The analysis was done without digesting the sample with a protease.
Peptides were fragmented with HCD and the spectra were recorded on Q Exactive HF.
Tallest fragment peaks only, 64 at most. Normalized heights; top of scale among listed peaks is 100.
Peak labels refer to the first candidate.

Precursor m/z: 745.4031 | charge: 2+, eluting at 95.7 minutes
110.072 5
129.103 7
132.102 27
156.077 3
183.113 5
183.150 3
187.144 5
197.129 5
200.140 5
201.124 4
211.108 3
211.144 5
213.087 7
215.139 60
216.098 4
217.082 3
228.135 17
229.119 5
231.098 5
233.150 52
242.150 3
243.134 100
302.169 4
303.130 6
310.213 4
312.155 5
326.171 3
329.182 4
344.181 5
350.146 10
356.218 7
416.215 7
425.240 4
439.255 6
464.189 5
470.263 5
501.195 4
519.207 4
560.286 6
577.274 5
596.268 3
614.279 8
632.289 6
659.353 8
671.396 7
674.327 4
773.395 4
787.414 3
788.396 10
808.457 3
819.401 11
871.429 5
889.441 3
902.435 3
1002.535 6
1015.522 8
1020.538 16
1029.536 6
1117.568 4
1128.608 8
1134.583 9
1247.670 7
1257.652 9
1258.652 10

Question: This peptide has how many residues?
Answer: 13 residues long.

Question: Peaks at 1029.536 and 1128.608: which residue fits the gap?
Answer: Measured gap 99.072 versus residue mass 99.068: a match to valine (V).

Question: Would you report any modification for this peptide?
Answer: Modifications to report: none.

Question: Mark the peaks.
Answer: y(1) 132.102 | y(2) 233.150 | y(6) 671.396 | y(7) 808.457 | y(9) 1020.538 | y(10) 1134.583 | y(11) 1247.670 | b(2) 243.134 | b(3) 356.218 | b(4) 470.263 | b(7) 819.401 | b(9) 1029.536 | b(10) 1128.608 | b(11) 1257.652 | y(3)-H2O 344.181 | y(9)-H2O 1002.535 | a(2) 215.139 | int(PI-CO) 183.150 | int(IN-CO) 200.140 | int(VE-CO) 201.124 | int(VE-H2O) 211.108 | int(PI) 211.144 | int(PD) 213.087 | int(IN) 228.135 | int(VE) 229.119 | int(ET) 231.098 | int(PIV) 310.213 | int(PDH) 350.146 | int(PIVE) 439.255 | int(NPDH) 464.189 | int(PDHPI) 560.286 | int(PDHPIV) 659.353 | H immonium 110.072 | b(11) 13C 1258.652

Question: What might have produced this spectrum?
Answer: {"LEINPDHPIVETL": "99%"}

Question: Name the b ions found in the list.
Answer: b2, b3, b4, b7, b9, b10 and b11.

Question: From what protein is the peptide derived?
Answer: Heat shock protein HSP 90-beta (HSP90AB1, P08238), residues 626 to 638.

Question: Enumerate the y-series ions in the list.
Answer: y1, y2, y6, y7, y9, y10 and y11.

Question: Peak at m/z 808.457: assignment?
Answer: The identity of the m/z 808.457 peak is y(7): the last 7 residues (HPIVETL), charge 1+.